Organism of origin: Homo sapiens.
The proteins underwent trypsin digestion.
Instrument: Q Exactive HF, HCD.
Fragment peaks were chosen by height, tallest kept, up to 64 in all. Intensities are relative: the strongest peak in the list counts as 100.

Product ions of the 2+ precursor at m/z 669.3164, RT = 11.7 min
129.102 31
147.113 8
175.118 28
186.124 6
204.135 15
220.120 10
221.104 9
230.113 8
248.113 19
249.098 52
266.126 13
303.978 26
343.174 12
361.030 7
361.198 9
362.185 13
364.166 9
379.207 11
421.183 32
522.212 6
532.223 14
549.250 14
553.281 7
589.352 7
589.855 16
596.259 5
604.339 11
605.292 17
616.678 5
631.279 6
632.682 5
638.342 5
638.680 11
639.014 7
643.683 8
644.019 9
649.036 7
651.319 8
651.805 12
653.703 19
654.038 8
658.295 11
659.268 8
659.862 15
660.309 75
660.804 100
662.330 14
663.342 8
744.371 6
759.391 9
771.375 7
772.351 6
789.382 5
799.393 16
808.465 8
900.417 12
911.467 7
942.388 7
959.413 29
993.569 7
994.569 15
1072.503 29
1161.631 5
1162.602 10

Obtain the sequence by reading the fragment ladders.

Precursor (2+) at m/z 669.3164: neutral mass 1336.618 Da.

In the y series, reading runs from the C-terminus and begins at water plus a proton (19.018):
y1 147.113: +128.095 = K
y2 204.135: +57.022 = G
y3 364.166: +160.031 = C(+57.02)
y4 421.183: +57.017 = G
y5 549.250: +128.067 = Q
y6 662.330: +113.080 = L/I
y7 799.393: +137.063 = H
y8 959.413: +160.020 = C(+57.02)
y9 1072.503: +113.090 = L/I
Whole peptide (MH+) minus the last y ion: 265.12 = tentatively H + Q, order unknown

b series, reading in from the N-terminus, initial value a proton (1.007):
b2 266.126: +265.119 = tentatively H + Q, order unknown
b3 379.207: +113.081 = L/I
b? 789.382: +410.175 = an open gap

Together the steps give (265.119 Da)LC[Carbamidomethyl]HLQGC[Carbamidomethyl]GK, with each open stretch written as its mass. I and L are not distinguished.

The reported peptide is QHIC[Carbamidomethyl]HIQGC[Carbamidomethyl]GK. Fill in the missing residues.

- QH: calculated 265.117, observed 265.119
The whole peptide comes to 1336.613 Da, against 1336.618 measured.

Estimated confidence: near certain, 99%
Peak identities:
129.10	y1-H2O
147.11	y1
186.12	y2-H2O
204.14	y2
248.11	b2-H2O
249.10	b2-NH3
266.13	b2
361.20	b3-H2O
362.19	b3-NH3
364.17	y3
379.21	b3
421.18	y4
522.21	b4-NH3
532.22	y5-NH3
549.25	y5
596.26	b10++
605.29	y10++
658.30	b5-H2O
659.27	b5-NH3
660.31	precursor-H2O++
660.80	precursor-NH3++
662.33	y6
771.38	b6-H2O
772.35	b6-NH3
789.38	b6
799.39	y7
900.42	b7-NH3
942.39	y8-NH3
959.41	y8
1072.50	y9